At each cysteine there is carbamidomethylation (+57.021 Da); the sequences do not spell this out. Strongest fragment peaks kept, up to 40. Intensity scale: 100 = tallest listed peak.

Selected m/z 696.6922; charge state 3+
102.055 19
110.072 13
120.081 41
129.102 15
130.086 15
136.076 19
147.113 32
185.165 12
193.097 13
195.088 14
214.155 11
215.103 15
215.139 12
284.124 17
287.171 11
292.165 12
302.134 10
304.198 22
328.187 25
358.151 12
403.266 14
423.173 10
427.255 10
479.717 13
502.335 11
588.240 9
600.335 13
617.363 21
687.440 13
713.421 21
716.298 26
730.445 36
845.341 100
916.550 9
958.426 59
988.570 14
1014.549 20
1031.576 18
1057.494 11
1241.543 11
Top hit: GHYTEGAELVDSVLDVVR[Deamidated]K (probable)
PTMs: citrullination on R18
Formula: C91H146N24O32
Precursor error: +0.6 ppm
Intensity explained: 84%
Cleavages seen: 14 of 18
Measured neutral mass: 2087.055 Da
Fragment matches: 147.113 y1 | 304.198 y2 | 403.266 y3 | 502.335 y4 | 617.363 y5 | 730.445 y6 | 916.550 y8 | 1031.576 y9 | 195.088 b2 | 358.151 b3 | 588.240 b5 | 716.298 b7 | 845.341 b8 | 423.173 b8++ | 958.426 b9 | 479.717 b9++ | 1057.494 b10 | 129.102 y1-H2O | 130.086 y1-NH3 | 287.171 y2-NH3 | 600.335 y5-NH3 | 713.421 y6-NH3 | 1014.549 y9-NH3 | 1241.543 b12-H2O | 215.103 VD internal | 284.124 VDS-H2O internal | 302.134 VDS internal | 328.187 LVD internal | 427.255 VLDV internal | 102.055 imm. E | 110.072 imm. H | 136.076 imm. Y

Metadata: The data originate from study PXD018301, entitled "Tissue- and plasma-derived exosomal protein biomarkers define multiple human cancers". Species listed for the study: Homo sapiens and Mus musculus. Experimental condition: strain: 4T1 (breast cancer cell line); material: exosomes from cell culture supernatant; extract: sequential ultracentrifugation, tryptic digest. Digest: trypsin. Fragmented by HCD.